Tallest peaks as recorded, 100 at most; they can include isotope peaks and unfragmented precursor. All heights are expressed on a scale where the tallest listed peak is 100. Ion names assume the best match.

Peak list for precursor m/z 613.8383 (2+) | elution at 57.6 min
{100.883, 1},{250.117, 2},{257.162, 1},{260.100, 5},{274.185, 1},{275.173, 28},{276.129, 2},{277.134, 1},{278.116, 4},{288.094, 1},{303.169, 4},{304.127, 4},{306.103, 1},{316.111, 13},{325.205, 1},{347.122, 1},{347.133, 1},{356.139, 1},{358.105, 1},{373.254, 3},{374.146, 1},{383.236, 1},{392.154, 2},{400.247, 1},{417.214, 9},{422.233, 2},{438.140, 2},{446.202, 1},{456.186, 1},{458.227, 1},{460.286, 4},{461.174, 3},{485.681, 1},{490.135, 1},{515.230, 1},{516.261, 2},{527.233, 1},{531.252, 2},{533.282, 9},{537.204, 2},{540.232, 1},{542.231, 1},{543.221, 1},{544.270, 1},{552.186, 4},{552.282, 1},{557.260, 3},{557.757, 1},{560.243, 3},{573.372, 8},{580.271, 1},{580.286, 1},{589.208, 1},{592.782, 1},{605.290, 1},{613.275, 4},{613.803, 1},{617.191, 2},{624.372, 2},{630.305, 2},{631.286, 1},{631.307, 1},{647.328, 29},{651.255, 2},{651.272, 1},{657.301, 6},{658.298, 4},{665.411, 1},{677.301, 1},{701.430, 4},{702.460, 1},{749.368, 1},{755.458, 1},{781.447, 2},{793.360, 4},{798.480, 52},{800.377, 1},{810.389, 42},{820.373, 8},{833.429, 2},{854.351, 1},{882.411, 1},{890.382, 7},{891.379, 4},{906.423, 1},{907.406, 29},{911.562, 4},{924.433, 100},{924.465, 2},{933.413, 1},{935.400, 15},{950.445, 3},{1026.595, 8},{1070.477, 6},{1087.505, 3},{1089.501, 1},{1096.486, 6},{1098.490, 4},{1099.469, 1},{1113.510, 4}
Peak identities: 460.286 y4+ | 573.372 y5+ | 701.430 y6+ | 798.480 y7+ | 911.562 y8+ | 1026.595 y9+ | 316.111 b3+ | 781.447 y7-NH3+ | 749.368 b7-H2O+
Possible sequences:
1. AEDLPQLTLAR | almost certain, 99%
Modified residues: none; Precursor mass error: -3.8 ppm; Matched intensity: 18%; Backbone bonds with an ion: 6 of 10; Stretches of unproven order: A1-E2, T8-R11

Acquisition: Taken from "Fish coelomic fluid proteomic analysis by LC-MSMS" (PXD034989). Protein cleavage by trypsin. Note that the instrument was timsTOF Pro.